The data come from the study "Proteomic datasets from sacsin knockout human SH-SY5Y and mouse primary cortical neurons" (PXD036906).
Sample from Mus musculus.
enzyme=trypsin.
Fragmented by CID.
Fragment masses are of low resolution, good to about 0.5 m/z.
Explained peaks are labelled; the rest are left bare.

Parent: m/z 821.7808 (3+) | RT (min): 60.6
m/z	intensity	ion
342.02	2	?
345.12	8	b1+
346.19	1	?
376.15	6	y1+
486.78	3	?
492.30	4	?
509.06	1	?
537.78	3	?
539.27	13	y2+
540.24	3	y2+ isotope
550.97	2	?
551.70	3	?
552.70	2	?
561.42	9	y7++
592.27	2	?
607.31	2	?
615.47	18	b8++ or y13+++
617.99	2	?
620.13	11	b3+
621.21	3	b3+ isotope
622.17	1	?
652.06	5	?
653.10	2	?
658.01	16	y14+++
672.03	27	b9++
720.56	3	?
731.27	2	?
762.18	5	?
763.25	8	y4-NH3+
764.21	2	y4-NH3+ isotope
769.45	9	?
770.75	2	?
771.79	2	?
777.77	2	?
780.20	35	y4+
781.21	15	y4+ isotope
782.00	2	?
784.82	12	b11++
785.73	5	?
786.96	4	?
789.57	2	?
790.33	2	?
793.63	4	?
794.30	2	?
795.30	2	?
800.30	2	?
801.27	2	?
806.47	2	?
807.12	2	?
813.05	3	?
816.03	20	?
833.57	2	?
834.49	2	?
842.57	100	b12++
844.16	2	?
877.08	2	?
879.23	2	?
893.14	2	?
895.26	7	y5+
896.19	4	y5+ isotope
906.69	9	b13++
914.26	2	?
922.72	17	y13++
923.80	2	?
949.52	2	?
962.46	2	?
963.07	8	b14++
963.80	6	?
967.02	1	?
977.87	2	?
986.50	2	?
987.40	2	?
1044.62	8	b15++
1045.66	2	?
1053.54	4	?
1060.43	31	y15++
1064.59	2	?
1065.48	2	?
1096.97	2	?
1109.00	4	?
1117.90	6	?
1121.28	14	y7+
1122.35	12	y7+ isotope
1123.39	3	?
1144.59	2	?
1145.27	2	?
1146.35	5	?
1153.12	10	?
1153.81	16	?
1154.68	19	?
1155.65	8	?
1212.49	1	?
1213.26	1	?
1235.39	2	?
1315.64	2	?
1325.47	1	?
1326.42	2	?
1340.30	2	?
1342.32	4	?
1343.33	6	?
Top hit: [TMT6plex]-DFQPVREQIPEDQLYK[TMT6plex] (firm, 99%)
Mods: a TMT 6/10/11-plex tag on the N-terminus and a TMT 6/10/11-plex tag on K16; Chemical formula: C106[13C]8H177N25[15N]2O33; Intensity explained: 61%; Backbone bonds with an ion: 9 of 15; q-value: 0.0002; Protein: Calcium-transporting ATPase (Atp2b3, Q0VF55); Organism: Mus musculus; Measured neutral mass: 2462.321 Da; Order taken from the database: P4-I9, P10-E11